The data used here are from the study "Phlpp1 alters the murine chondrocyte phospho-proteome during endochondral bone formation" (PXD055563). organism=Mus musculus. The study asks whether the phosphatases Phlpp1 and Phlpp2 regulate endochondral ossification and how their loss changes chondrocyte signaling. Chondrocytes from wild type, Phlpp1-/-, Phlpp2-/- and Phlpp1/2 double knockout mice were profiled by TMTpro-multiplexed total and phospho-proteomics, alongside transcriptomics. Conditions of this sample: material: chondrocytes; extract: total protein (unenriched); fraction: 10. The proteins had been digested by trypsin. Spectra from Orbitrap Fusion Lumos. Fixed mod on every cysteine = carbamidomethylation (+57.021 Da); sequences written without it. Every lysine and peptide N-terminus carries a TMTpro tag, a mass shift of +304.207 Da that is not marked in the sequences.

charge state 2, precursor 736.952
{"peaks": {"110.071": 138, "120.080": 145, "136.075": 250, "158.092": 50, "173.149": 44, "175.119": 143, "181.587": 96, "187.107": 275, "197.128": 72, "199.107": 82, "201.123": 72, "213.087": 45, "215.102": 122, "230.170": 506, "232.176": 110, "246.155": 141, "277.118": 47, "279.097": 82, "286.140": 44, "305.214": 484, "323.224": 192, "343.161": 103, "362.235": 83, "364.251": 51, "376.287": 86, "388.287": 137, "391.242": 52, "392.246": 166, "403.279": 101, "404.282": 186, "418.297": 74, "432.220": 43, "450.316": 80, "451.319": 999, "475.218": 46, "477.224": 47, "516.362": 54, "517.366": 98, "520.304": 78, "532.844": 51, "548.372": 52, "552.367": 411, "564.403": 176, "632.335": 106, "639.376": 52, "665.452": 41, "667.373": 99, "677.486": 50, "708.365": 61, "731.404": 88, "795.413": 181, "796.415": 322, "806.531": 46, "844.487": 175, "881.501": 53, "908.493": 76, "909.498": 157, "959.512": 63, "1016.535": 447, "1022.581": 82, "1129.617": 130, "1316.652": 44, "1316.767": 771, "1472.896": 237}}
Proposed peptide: SQFEILK
Certainty: favoured
Lower-ranked matches: SQFELLK - outside chance
Mass alone cannot separate the I and L versions.
Neutral mass: 1471.889 Da
Matched peaks (top candidate):
451.319,y1
564.403,y2
677.486,y3
806.531,y4
392.246,b1
520.304,b2
667.373,b3
796.415,b4
909.498,b5
1022.581,b6
364.251,a1
639.376,a3
881.501,a5
1472.896,prec
120.080,immonium F
305.214,intact tag